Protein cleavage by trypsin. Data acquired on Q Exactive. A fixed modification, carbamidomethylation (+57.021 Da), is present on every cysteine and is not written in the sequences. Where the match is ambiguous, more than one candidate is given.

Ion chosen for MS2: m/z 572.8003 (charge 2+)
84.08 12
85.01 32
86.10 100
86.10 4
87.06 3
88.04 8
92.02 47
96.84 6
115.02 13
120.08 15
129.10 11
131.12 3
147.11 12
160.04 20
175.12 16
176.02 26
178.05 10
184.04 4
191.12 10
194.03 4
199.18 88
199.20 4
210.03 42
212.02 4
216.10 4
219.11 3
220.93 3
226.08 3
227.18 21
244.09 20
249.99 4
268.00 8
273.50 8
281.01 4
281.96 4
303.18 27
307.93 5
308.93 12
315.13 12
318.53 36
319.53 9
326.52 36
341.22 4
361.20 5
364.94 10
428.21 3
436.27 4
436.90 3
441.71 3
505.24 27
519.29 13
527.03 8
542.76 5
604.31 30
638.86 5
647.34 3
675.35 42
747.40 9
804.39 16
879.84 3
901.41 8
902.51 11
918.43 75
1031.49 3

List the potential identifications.
LINEAVSDGAR (99%)

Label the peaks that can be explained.
86.10 [imm. L/I]; 199.18 [a2]; 918.43 [y9]; 675.35 [y7]; 604.31 [y6]; 303.18 [y3]; 505.24 [y5]; 227.18 [b2]; 244.09 [int(NE)]; 175.12 [y1]; 804.39 [y8]; 315.13 [int(NEA)]; 901.41 [y9-NH3]; 88.04 [imm. D]; 216.10 [int(NE-CO)]; 341.22 [b3]; 87.06 [imm. N]; 226.08 [int(NE-H2O)]

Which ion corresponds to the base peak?
m/z 86.10 is identified as imm. L/I, representing the immonium ion of leucine or isoleucine.

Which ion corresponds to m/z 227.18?
mz=227.18; ion=b2; description=the first 2 residues (LI), charge 1+

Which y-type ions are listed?
y1, y3, y5, y6, y7, y8 and y9.